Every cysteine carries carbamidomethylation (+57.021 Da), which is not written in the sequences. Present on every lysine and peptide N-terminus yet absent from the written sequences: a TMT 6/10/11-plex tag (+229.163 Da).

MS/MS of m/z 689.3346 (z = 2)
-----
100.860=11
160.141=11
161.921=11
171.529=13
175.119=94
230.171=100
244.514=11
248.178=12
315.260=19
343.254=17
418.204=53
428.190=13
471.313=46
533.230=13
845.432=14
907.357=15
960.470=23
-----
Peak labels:
ion	m/z
y1	175.119
y3	418.204
y4	533.230
y7	907.357
b1	343.254
b2	471.313
b5	845.432
b6	960.470
a1	315.260
whole tag	230.171
Leading candidate: LQMQDDNER (0.99)
Mods: only the fixed ones
Chemical formula: C52[13C]4H93N16[15N]O21S
Matched intensity: 83%
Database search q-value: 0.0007
From protein: Ras association domain-containing protein 2 (RASSF2, P50749)

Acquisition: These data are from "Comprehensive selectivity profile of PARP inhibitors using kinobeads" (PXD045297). Sampled organism(s): Homo sapiens. Sample details: material: lysate mix of HEK293, K-562, HepG2 cells and placenta; method: kinobeads pull-down, TMT labelled. Enzymatic digestion was performed using trypsin.